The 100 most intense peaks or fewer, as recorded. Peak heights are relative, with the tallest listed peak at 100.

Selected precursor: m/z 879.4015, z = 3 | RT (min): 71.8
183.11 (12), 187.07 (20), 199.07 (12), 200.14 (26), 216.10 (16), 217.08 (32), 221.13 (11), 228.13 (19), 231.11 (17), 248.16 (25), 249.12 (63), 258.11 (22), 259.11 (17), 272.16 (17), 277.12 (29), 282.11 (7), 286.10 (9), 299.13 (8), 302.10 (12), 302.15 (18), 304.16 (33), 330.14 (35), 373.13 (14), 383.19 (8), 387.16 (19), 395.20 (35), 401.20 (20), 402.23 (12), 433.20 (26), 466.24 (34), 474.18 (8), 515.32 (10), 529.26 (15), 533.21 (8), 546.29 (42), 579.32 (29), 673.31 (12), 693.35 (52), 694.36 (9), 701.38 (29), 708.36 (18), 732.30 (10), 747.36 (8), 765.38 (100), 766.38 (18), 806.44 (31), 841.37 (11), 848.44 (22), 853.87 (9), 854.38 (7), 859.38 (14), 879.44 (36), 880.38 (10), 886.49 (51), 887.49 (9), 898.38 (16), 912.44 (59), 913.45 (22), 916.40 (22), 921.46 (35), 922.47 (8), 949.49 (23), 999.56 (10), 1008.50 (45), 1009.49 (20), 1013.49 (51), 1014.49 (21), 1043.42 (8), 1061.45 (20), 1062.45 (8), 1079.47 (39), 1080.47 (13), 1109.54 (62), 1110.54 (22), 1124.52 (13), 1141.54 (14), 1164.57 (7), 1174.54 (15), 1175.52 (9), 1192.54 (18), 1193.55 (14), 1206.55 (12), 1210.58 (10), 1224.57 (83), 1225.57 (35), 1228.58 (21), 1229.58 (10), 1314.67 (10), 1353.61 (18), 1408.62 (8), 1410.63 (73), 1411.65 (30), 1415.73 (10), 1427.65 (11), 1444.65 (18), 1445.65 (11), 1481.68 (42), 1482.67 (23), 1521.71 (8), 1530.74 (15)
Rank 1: TGIEQGSN(deam)AGYLSESQTFGELAM(ox)TK [probable]
Modified residues: deamidation on N8 and oxidation on M23; Elemental formula: C111H174N28O44S; Mass error: -5.0 ppm; Intensity explained: 36%; Organism: Bos taurus; Order not fixed by the main ion series: T1-I3, G6-S7, N8-A9, Y11-L12, S13-E14, T24-K25
Peak identities:
* 248.16 = y2
* 272.16 = b3
* 383.19 = y7 2+
* 395.20 = y3
* 401.20 = b4
* 402.23 = y4-CH4SO
* 466.24 = y4
* 515.32 = y5-CH4SO
* 529.26 = b5
* 579.32 = y5
* 673.31 = b7
* 701.38 = y7-CH4SO
* 708.36 = y6
* 765.38 = y7
* 766.38 = y7 iso1
* 841.37 = b9-H2O
* 859.38 = b9
* 912.44 = y8
* 913.45 = y8 iso1
* 916.40 = b10
* 949.49 = y9-CH4SO
* 1013.49 = y9
* 1014.49 = y9 iso1
* 1061.45 = b11-H2O
* 1062.45 = b11-H2O iso1
* 1124.52 = y10-NH3
* 1141.54 = y10
* 1174.54 = b12-H2O
* 1175.52 = b12-NH3
* 1192.54 = b12
* 1193.55 = b12 iso1
* 1210.58 = y11-H2O
* 1228.58 = y11
* 1229.58 = y11 iso1
* 1408.62 = b14
* 1444.65 = y13
* 1445.65 = y13 iso1

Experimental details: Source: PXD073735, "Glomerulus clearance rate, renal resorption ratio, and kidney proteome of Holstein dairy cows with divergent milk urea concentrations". The biological source of the sample is Bos taurus. Experimental condition: strain: German Holstein; material: kidney cortex and medulla; medium: total mixed ration, 15% crude protein. Peptides were generated by digestion with trypsin. Acquisition instrument: Q Exactive HF.